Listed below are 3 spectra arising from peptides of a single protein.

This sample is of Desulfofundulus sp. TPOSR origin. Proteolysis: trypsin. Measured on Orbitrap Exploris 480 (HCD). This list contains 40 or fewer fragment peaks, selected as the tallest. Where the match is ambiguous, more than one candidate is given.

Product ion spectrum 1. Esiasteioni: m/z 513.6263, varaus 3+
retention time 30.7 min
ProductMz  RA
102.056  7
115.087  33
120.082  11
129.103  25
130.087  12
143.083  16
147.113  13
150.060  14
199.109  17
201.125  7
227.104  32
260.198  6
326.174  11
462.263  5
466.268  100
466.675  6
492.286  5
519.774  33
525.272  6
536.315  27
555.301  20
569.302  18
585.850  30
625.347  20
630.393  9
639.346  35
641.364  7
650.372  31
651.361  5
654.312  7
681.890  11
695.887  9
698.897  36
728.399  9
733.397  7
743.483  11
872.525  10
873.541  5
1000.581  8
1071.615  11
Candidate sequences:
* AAPEVAQELDRVLK - 99%
Fragment ions:
mz,ion
466.268,y12^3
698.897,y12^2
115.087,a2
650.372,y11^2
585.850,y10^2
536.315,y9^2
129.103,y1-H2O
143.083,b2
147.113,y1
130.087,y1-NH3
326.174,int. PEV
743.483,y6
1071.615,y9
872.525,y7
630.393,y5
1000.581,y8
641.364,y11-H2O^2
654.312,int. PEVAQE
102.056,Imm-E
525.272,int. PEVAQ
260.198,y2
492.286,y8-NH3^2

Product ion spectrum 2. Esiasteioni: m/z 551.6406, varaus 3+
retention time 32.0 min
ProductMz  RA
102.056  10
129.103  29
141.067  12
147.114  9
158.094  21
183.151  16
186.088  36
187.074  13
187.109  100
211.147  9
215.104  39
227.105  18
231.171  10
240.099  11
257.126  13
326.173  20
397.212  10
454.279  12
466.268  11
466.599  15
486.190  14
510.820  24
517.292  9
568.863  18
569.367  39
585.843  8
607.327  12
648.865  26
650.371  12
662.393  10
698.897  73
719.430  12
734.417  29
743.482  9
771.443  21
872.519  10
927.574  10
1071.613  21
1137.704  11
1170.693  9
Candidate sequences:
* NAAPEVAQELDRVLK - 99%
Fragment ions:
mz,ion
698.897,y12^2
186.088,b2
734.417,y13^2
129.103,y1-H2O
1071.613,y9
158.094,a2
326.173,int. PEV
466.599,y12^3 iso1
257.126,b3
650.371,y11^2
466.268,y12^3
240.099,b3-NH3
102.056,Imm-E
872.519,y7
397.212,int. APEV
147.114,y1
743.482,y6
1170.693,y10
585.843,y10^2

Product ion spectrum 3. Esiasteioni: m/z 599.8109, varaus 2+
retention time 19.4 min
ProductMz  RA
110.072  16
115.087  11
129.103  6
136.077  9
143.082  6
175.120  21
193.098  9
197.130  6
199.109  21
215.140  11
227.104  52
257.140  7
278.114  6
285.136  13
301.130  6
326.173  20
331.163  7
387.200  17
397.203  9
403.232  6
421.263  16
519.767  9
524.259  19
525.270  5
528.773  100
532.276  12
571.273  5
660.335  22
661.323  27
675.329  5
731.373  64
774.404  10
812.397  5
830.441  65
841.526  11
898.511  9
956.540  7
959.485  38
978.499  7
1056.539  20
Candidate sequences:
* AAPEVAQELDR - 99%
Fragment ions:
mz,ion
528.773,y9^2
830.441,y7
731.373,y6
227.104,int. PE
959.485,y8
660.335,y5
175.120,y1
199.109,int. PE-CO
1056.539,y9
326.173,int. PEV
532.276,y4
115.087,a2
519.767,y9-H2O^2
143.082,b2
403.232,y3
525.270,int. PEVAQ

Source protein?
Small ribosomal subunit protein bS6 (rpsF, A0A1M6D3X8, Desulfofundulus thermosubterraneus).

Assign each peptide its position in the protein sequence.
NAAPEVAQELDRVLK (66-80), AAPEVAQELDR (67-77), AAPEVAQELDRVLK (67-80).

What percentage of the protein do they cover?
Coverage 16% (15/95 residues).